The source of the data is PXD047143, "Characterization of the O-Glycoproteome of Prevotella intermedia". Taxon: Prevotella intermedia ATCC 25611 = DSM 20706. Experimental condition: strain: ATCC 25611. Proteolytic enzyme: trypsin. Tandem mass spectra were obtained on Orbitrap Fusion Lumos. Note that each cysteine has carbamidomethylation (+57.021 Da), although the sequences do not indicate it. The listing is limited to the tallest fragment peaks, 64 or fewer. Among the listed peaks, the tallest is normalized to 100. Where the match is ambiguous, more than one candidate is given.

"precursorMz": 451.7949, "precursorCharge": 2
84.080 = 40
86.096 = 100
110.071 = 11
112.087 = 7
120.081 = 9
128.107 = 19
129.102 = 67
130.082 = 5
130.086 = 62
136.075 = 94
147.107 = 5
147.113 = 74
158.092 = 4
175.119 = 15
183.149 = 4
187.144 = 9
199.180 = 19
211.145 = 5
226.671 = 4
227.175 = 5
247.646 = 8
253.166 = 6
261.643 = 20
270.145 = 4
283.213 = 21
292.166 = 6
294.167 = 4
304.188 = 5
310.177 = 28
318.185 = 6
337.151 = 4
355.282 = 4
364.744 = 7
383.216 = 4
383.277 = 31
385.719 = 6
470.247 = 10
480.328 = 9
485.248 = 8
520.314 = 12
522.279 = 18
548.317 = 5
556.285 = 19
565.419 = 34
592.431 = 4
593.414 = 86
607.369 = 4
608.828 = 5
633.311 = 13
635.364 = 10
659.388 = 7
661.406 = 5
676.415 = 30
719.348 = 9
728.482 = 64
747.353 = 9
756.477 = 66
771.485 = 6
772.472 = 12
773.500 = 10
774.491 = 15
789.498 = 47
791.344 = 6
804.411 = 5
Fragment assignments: [(147.113, "y1"), (310.177, "y2"), (520.314, "y4"), (676.415, "y5"), (789.498, "y6"), (227.175, "b2"), (383.277, "b3"), (480.328, "b4"), (593.414, "b5"), (756.477, "b6"), (129.102, "y1-H2O"), (130.086, "y1-NH3"), (292.166, "y2-H2O"), (659.388, "y5-NH3"), (772.472, "y6-NH3"), (199.180, "a2"), (355.282, "a3"), (565.419, "a5"), (728.482, "a6"), (183.149, "int. PL-CO"), (211.145, "int. PL"), (84.080, "immonium K-NH3"), (86.096, "immonium L/I"), (112.087, "immonium R-NH3"), (136.075, "immonium Y")]
Proposed sequence: ILRPLYK
P(correct): 99%
Modifications: none; Intensity explained: 73%; Cleavages seen: 6 of 6; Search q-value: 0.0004; Organism: Prevotella intermedia